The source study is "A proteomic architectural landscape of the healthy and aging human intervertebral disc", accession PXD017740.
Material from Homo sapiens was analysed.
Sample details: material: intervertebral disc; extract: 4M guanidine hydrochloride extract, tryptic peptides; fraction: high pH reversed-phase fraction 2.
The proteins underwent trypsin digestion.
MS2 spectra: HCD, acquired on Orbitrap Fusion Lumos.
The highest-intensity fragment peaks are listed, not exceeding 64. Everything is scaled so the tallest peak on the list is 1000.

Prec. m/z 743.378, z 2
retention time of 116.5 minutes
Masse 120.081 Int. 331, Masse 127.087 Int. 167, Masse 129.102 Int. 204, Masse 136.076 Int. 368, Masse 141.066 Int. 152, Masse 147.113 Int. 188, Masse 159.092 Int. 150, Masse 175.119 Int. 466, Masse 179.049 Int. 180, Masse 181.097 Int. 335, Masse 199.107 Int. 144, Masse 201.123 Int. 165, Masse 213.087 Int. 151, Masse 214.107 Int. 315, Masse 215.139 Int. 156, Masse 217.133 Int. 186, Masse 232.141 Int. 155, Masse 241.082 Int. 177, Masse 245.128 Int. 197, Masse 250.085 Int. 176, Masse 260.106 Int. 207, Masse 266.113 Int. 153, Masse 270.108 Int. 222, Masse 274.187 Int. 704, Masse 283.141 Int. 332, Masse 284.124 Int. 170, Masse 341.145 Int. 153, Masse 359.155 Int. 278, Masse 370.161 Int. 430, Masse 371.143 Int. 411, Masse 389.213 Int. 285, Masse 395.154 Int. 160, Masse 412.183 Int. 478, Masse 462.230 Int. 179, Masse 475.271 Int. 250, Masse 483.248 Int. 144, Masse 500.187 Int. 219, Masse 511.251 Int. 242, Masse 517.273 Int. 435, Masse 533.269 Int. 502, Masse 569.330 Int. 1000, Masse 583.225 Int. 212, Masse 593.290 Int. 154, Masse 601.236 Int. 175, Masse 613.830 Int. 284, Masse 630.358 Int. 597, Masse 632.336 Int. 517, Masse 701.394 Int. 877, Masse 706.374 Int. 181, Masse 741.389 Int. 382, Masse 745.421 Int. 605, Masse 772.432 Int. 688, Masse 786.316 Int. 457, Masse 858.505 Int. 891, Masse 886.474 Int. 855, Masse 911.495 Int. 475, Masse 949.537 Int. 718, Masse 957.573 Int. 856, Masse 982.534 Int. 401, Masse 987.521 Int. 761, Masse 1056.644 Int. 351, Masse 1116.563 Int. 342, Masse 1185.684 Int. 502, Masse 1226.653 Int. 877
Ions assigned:
y1 +R 175.119
y2 +V 274.187
y7 741.389
y9 +GI 911.495
y10 +A 982.534
y12 +PF 1226.653
y12++ 613.830
b2 +VC[Carbamidomethyl] 260.106
immonium F 120.081
What it could be: {"VC[Carbamidomethyl]PFAGILEN[Ammonia-loss]GAVR": "very weak"}
Precursor neutral mass: 1484.741 Da